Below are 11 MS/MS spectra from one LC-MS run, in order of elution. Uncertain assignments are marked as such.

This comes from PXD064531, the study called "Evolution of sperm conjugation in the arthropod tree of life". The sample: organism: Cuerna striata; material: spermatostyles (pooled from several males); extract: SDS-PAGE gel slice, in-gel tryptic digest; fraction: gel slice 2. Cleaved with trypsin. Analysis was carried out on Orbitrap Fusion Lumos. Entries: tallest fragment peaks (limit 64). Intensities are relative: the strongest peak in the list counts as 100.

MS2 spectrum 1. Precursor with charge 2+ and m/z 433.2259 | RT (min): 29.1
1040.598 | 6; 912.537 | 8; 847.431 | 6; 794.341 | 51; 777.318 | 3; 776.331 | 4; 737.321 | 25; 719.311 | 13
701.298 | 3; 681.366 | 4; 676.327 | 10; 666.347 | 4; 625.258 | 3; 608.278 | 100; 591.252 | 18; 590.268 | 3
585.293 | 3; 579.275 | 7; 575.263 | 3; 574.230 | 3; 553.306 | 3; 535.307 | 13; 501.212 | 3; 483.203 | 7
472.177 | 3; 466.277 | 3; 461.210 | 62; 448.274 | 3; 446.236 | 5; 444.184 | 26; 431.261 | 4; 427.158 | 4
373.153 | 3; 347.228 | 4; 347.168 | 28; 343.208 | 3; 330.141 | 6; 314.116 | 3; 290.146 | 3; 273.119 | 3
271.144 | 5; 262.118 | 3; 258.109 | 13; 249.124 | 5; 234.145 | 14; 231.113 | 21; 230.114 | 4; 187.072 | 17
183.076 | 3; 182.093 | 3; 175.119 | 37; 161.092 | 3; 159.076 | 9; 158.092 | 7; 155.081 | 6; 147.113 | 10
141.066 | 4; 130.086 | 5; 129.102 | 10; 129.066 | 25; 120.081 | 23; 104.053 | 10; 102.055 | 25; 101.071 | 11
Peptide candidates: {"QAMSTISK": "highly likely"}
Mods: none; Elemental formula: C35H64N10O13S; Cleavages seen: 6 of 7; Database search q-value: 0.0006; Source protein: Peptidase M13 C-terminal domain-containing protein (g.26127, A0A1B6EU82); Protein positions: 326-333
Fragment annotation: {"101.071": "a1", "104.053": "Imm-M", "129.102": "y1-H2O", "130.086": "y1-NH3", "147.113": "y1", "182.093": "b2-H2O", "183.076": "b2-NH3", "234.145": "y2", "314.116": "b3-NH3", "347.228": "y3", "448.274": "y4", "501.212": "b5-H2O", "535.307": "y5", "666.347": "y6"}
Likely co-fragmented peptide: AGEFNGDR (2+), giving b2 129.066, y1 175.119, b3 258.109, y2 290.146, y3 347.168, y4 461.210, y5 608.278, y6 737.321, y7 794.341

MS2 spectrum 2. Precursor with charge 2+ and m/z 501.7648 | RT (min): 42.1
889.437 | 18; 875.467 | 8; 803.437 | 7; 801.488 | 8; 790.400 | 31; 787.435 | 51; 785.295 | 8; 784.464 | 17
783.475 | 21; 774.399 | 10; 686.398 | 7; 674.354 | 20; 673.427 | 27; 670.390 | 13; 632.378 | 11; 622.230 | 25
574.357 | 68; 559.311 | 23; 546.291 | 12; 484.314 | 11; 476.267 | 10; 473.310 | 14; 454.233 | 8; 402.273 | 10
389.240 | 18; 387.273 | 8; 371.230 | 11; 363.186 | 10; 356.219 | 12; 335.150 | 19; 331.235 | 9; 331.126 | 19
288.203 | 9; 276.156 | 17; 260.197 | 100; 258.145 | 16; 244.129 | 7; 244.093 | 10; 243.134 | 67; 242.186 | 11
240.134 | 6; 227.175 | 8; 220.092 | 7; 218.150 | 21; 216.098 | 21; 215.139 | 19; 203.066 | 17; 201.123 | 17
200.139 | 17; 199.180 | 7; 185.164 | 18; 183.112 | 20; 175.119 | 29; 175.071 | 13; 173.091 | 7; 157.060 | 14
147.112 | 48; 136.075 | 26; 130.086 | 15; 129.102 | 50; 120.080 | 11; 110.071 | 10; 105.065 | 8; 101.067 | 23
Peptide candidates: {"SQLQEEIR": "highly likely"}
Mods: none; Elemental formula: C41H71N13O16; Cleavages seen: 5 of 7; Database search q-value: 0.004; Source protein: Cilia- and flagella-associated protein 44 (g.23961, A0A1B6FQT9); Protein positions: 1737-1744
Fragment annotation: {"175.119": "y1", "216.098": "b2", "288.203": "y2", "546.291": "y4", "674.354": "y5", "787.435": "y6"}
Likely co-fragmented peptide: SDQVTAAIAK (2+), giving y1 147.112, b2 203.066, y2 218.150, b3 331.126, y3 331.235, y4 402.273, y5 473.310, y6 574.357, y7 673.427, y8 801.488

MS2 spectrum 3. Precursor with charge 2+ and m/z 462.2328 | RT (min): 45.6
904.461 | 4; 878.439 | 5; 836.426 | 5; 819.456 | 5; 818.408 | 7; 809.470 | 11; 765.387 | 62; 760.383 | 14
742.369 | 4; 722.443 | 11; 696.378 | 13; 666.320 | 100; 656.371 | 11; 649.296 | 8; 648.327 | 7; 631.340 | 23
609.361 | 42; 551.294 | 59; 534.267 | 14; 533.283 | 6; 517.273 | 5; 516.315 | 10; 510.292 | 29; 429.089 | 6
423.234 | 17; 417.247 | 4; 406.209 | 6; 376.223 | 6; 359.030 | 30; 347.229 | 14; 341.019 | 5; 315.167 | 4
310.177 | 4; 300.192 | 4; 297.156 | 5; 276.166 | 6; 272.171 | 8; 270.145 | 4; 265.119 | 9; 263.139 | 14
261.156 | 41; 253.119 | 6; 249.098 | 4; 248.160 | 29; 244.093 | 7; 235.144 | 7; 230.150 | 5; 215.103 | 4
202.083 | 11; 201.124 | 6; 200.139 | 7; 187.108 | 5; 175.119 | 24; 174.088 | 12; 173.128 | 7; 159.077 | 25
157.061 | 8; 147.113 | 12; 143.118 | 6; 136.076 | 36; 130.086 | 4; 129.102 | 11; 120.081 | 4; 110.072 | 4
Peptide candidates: {"SAVDQFTR": "almost certain"}
Mods: none; Elemental formula: C39H62N12O14; Cleavages seen: 7 of 7; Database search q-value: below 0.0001
Fragment annotation: {"120.081": "Imm-F", "159.077": "b2", "175.119": "y1", "230.150": "a3", "276.166": "y2", "406.209": "y3-NH3", "423.234": "y3", "533.283": "y4-H2O", "534.267": "y4-NH3", "551.294": "y4", "649.296": "y5-NH3", "666.320": "y5", "765.387": "y6", "818.408": "y7-H2O", "836.426": "y7"}
Likely co-fragmented peptide: NSIVYVTK (2+), giving y1 147.113, b2 202.083, y2 248.160, b3 315.167, y3 347.229, y4 510.292, y5 609.361, y6 722.443

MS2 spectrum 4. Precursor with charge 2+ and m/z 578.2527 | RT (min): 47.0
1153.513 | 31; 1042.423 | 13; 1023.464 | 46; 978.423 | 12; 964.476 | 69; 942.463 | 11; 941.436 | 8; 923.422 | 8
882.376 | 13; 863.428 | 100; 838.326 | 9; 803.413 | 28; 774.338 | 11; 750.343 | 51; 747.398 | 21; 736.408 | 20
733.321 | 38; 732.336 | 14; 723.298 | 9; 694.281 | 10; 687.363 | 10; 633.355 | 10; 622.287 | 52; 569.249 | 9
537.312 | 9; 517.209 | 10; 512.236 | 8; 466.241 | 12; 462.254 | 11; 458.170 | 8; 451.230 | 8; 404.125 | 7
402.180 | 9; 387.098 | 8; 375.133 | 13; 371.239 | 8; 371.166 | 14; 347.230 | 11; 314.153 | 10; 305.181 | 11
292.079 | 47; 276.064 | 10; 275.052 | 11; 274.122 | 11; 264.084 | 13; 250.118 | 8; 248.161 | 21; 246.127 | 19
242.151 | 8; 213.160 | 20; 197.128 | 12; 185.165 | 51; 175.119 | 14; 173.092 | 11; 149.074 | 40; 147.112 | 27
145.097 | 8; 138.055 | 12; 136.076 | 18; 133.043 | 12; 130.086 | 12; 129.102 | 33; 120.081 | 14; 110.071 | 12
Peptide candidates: {"MC(cam)LQC(cam)DVTK picked at isotope +1": "highly likely"}
Mods: carbamidomethylation on C2 and carbamidomethylation on C5; Elemental formula: C45H79N13O16S3; Cleavages seen: 8 of 8
Fragment annotation: {"129.102": "y1-H2O", "130.086": "y1-NH3", "133.043": "Imm-C(cam)", "147.112": "y1", "248.161": "y2", "264.084": "a2", "292.079": "b2", "347.230": "y3", "375.133": "internal C(cam)DV", "402.180": "internal C(cam)LQ", "404.125": "internal QC(cam)D", "462.254": "y4", "512.236": "y8^2", "517.209": "internal LQC(cam)D", "569.249": "precursor-NH3^2", "622.287": "y5", "732.336": "y6-H2O", "733.321": "y6-NH3", "750.343": "y6", "863.428": "y7", "1023.464": "y8"}

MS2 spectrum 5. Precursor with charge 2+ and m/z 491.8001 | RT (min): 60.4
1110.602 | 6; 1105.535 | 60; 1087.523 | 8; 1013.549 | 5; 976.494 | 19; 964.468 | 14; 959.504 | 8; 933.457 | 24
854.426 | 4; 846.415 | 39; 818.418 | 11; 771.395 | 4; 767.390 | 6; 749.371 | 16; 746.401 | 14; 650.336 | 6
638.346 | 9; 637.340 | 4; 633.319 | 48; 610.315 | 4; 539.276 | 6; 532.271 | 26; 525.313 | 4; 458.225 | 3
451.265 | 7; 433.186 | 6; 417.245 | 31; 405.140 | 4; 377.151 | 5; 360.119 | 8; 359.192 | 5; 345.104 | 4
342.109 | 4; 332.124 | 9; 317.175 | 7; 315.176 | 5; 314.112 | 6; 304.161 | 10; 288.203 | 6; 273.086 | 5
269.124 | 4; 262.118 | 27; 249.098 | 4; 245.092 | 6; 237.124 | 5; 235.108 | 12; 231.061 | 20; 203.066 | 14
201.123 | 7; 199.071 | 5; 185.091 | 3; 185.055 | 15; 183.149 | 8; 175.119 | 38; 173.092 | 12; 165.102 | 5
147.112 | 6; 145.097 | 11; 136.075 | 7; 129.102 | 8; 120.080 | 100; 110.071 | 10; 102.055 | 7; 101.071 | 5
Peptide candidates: {"ISPLTPNLK": "about even"}
Fragment annotation: {"129.102": "y1-H2O", "147.112": "y1", "201.123": "b2"}

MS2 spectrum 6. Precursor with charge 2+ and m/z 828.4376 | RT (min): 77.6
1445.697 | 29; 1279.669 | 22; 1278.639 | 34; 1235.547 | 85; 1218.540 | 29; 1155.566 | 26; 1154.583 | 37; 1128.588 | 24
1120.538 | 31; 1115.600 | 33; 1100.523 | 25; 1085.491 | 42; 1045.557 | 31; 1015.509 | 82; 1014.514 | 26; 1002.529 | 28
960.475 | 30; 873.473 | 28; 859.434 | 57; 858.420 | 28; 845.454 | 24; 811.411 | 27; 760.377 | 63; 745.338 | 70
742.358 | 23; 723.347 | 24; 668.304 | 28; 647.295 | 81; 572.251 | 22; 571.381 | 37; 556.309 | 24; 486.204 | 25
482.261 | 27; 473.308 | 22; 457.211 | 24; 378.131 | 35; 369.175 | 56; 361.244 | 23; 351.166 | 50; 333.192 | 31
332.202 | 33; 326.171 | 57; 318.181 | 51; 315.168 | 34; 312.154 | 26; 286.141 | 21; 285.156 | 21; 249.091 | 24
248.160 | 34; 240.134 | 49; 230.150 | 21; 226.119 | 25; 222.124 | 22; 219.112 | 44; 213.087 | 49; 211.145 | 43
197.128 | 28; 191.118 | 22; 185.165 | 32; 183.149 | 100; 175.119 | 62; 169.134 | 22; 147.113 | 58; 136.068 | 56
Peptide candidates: {"(pyro)-QKELESIC(cam)NPIITK": "almost certain"}
Mods: cyclisation to pyroglutamate on the N-terminus and carbamidomethylation on C8; Elemental formula: C72H122N18O24S; Cleavages seen: 8 of 13; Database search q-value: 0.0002; Source protein: Heat shock 70 kDa protein cognate 4 (g.39270, A0A1B6EHZ4); Protein positions: 174-187
Fragment annotation: {"147.113": "y1", "222.124": "b2-H2O", "230.150": "y2-H2O", "240.134": "b2", "248.160": "y2", "351.166": "b3-H2O", "361.244": "y3", "369.175": "b3", "482.261": "b4", "571.381": "y5", "811.411": "b7", "845.454": "y7", "1085.491": "b9"}

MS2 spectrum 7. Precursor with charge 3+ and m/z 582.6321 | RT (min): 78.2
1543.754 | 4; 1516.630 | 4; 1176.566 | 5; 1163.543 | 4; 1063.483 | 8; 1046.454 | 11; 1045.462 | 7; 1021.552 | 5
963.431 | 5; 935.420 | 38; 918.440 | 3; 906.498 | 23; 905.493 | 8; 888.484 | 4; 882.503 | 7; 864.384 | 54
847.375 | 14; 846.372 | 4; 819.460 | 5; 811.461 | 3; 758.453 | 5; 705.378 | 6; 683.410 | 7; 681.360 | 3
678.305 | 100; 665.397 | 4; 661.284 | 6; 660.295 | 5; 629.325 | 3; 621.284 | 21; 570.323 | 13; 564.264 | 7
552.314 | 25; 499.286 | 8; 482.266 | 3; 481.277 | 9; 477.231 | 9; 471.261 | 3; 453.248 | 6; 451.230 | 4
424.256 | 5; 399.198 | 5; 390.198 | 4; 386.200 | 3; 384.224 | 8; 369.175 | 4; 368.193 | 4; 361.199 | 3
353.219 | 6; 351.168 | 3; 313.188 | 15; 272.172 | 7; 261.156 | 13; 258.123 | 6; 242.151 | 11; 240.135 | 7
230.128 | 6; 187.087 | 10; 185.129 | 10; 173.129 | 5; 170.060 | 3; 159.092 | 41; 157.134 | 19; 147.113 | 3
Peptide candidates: {"ALQASVLQAWGGSSENK": "almost certain"}
Mods: none; Elemental formula: C75H120N22O26; Cleavages seen: 15 of 16; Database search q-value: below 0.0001; Source protein: Fructose-bisphosphate aldolase (g.28722, A0A1B6FL84); Protein positions: 307-323
Fragment annotation: {"147.113": "y1", "157.134": "a2", "159.092": "Imm-W", "185.129": "b2", "187.087": "y3-NH3^2", "230.128": "internal AW-CO", "242.151": "internal LQ", "258.123": "internal AW", "261.156": "y2", "313.188": "b3", "384.224": "b4", "390.198": "y3", "453.248": "b5-H2O", "471.261": "b5", "477.231": "y4", "552.314": "b6-H2O", "564.264": "y5", "570.323": "b6", "621.284": "y6", "660.295": "y7-H2O", "661.284": "y7-NH3", "665.397": "b7-H2O", "678.305": "y7", "683.410": "b7", "811.461": "b8", "846.372": "y8-H2O", "864.384": "y8", "882.503": "b9", "935.420": "y9", "1045.462": "y10-H2O", "1046.454": "y10-NH3", "1063.483": "y10", "1176.566": "y11", "1543.754": "y15-H2O"}

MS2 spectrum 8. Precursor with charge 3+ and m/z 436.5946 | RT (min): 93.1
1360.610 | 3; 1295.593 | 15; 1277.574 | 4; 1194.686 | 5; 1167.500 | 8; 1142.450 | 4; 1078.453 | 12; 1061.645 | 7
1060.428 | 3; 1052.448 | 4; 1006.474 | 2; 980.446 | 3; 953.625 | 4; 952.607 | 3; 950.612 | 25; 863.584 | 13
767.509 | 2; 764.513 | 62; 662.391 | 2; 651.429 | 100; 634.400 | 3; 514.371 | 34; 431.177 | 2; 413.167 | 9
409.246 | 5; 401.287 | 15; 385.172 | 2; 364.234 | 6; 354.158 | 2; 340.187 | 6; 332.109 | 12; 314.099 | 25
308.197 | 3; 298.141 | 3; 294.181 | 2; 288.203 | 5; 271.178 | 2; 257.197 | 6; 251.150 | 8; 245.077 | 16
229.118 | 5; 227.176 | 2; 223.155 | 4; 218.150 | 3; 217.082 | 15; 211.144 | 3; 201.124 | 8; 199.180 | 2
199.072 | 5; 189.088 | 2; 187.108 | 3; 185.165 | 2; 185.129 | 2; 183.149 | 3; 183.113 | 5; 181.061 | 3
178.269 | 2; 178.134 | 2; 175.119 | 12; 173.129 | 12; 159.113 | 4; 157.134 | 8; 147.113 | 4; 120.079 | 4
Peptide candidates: {"IDESVIHLLLR": "almost certain"}
Mods: none; Elemental formula: C59H102N16O17; Cleavages seen: 10 of 10; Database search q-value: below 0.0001; Source protein: T-complex protein 1 subunit epsilon (g.28449, A0A1B6FG46); Protein positions: 334-344
Fragment annotation: {"159.113": "internal SV-CO", "175.119": "y1", "187.108": "internal SV", "189.088": "internal ES-CO", "199.072": "internal ES-H2O", "199.180": "internal LL-CO", "201.124": "a2", "217.082": "internal ES", "223.155": "internal IH-CO", "227.176": "internal LL", "229.118": "b2", "245.077": "internal DE", "251.150": "internal IH", "271.178": "y2-NH3", "288.203": "y2", "314.099": "internal DES-H2O", "332.109": "internal DES", "364.234": "internal IHL", "401.287": "y3", "431.177": "internal DESV", "514.371": "y4", "634.400": "y5-NH3", "651.429": "y5", "764.513": "y6", "863.584": "y7", "950.612": "y8", "1061.645": "y9-H2O", "1194.686": "y10"}

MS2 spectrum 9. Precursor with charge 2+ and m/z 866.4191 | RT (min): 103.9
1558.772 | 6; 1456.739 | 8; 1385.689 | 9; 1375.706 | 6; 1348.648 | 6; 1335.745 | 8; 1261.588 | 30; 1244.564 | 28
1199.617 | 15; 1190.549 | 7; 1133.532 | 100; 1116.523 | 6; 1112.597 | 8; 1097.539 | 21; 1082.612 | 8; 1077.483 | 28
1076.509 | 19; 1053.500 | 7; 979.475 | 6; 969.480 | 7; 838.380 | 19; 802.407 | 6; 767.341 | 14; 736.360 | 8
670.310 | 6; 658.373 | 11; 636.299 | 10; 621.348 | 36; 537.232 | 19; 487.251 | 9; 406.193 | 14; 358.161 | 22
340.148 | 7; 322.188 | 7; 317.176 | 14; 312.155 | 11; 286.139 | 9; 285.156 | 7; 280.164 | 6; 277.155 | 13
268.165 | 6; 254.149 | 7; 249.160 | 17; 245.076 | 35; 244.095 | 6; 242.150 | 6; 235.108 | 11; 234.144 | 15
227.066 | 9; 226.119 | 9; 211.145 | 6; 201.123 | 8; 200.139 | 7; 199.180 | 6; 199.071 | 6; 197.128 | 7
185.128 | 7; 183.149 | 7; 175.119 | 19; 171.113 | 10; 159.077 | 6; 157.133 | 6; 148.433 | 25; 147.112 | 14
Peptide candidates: {"EDLLQGPNEDWLFR": "almost certain"}
Mods: none; Elemental formula: C78H114N20O25; Cleavages seen: 9 of 13; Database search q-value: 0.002; Source protein: Peptidase S1 domain-containing protein (g.1350, A0A1B6G4D0); Protein positions: 81-94
Fragment annotation: {"175.119": "y1", "227.066": "b2-H2O", "245.076": "b2", "322.188": "y2", "340.148": "b3-H2O", "358.161": "b3", "621.348": "y4", "736.360": "b7-NH3", "979.475": "y7", "1076.509": "y8", "1116.523": "y9-NH3", "1133.532": "y9", "1244.564": "y10-NH3", "1261.588": "y10"}

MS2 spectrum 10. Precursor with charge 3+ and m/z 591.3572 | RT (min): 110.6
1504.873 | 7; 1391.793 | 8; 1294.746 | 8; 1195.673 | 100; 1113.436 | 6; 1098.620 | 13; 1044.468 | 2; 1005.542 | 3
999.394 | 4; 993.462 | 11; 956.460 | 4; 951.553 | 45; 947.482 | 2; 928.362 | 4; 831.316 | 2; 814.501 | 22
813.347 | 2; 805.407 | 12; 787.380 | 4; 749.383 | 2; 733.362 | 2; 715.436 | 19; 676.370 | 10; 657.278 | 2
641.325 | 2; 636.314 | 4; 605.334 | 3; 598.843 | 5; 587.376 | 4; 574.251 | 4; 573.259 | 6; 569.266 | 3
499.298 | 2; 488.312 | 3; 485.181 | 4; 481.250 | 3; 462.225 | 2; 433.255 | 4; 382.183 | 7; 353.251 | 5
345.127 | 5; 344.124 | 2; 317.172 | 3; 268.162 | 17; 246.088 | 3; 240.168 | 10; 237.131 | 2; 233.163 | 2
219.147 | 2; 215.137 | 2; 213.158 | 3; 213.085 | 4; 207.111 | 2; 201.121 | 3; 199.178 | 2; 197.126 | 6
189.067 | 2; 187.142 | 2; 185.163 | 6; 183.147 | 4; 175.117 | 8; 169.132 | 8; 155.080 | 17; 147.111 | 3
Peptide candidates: {"GPILPVPFHVQVTVIR": "almost certain"}
Mods: none; Elemental formula: C85H138N22O19; Cleavages seen: 12 of 15; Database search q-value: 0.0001; Source protein: Uncharacterized protein (g.18179, A0A1B6FYU9); Protein positions: 97-112
Fragment annotation: {"155.080": "b2", "169.132": "internal PV-CO", "175.117": "y1", "185.163": "internal VI-CO", "197.126": "internal PV", "201.121": "internal VT", "213.158": "internal VI", "237.131": "internal HV", "240.168": "a3", "268.162": "b3", "382.183": "internal PFH", "481.250": "internal VPFH", "488.312": "y4", "587.376": "y5", "715.436": "y6", "814.501": "y7", "951.553": "y8", "1098.620": "y9", "1195.673": "y10", "1294.746": "y11", "1391.793": "y12", "1504.873": "y13"}

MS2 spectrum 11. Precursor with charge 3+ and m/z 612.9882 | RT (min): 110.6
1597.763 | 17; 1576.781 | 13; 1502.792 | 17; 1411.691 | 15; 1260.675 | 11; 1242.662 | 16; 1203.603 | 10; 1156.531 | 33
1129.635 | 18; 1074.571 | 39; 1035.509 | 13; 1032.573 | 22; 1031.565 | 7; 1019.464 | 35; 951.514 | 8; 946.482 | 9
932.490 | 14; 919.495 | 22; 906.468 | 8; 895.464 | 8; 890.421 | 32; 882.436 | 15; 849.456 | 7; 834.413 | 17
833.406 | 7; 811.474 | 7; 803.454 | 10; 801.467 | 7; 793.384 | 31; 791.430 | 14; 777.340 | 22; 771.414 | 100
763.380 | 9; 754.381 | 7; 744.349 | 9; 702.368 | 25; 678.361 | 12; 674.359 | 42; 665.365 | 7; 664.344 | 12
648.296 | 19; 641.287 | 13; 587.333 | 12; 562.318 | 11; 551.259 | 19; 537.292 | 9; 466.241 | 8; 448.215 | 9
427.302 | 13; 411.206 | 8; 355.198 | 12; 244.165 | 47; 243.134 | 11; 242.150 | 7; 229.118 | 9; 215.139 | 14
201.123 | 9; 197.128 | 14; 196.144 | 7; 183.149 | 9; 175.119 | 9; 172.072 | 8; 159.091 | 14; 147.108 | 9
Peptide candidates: {"GNAVSMFVFLPPYAAPR": "highly likely"}
Mods: none; Elemental formula: C87H129N21O21S; Cleavages seen: 5 of 16; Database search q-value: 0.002; Source protein: Serpin domain-containing protein (g.38630, A0A1B6G556); Protein positions: 280-296
Fragment annotation: {"172.072": "b2", "175.119": "y1", "674.359": "y6", "754.381": "y7-NH3", "771.414": "y7", "1031.565": "y9", "1260.675": "y11-NH3"}